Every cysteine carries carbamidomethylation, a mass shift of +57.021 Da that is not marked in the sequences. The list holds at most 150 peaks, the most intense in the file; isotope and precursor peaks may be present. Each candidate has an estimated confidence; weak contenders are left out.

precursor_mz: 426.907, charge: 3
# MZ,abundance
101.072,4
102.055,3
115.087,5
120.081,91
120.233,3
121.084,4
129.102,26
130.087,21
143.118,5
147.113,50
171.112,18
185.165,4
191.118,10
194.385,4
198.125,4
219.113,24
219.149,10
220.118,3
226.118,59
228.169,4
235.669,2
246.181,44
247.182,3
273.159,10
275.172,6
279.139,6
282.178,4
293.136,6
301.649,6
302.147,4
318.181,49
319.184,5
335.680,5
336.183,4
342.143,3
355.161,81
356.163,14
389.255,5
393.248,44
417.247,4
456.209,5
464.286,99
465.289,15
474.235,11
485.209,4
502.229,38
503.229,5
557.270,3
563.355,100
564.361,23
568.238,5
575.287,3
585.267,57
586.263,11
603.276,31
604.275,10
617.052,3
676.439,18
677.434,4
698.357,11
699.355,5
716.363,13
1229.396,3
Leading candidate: PQEFTIVAFVK
Probability correct: 0.99
Alternatives: none found
Modifications: none
Elemental formula: C62H95N13O16
Backbone bonds with an ion: 9 of 10
Protein's organism: Homo sapiens
Residues whose order the peaks leave open: P1-Q2
Peak assignments:
101.072  imm. Q
102.055  imm. E
120.081  imm. F
121.084  imm. F iso1
129.102  y1-18
130.087  y1-17
143.118  internal VA-28
147.113  y1
171.112  internal VA
191.118  internal AF-28
198.125  a2
219.113  internal AF
220.118  internal AF iso1
226.118  b2
228.169  y2-18
246.181  y2
247.182  y2 iso1
282.178  y5(2+)
318.181  internal VAF
319.184  internal VAF iso1
355.161  b3
356.163  b3 iso1
393.248  y3
417.247  internal VAFV
464.286  y4
465.289  y4 iso1
474.235  a4
502.229  b4
503.229  b4 iso1
563.355  y5
564.361  y5 iso1
585.267  b5-18
603.276  b5
604.275  b5 iso1
676.439  y6
698.357  b6-18
699.355  b6-18 iso1
716.363  b6

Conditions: The biological source of the sample is Homo sapiens. Protease: trypsin. Fragmentation | HCD.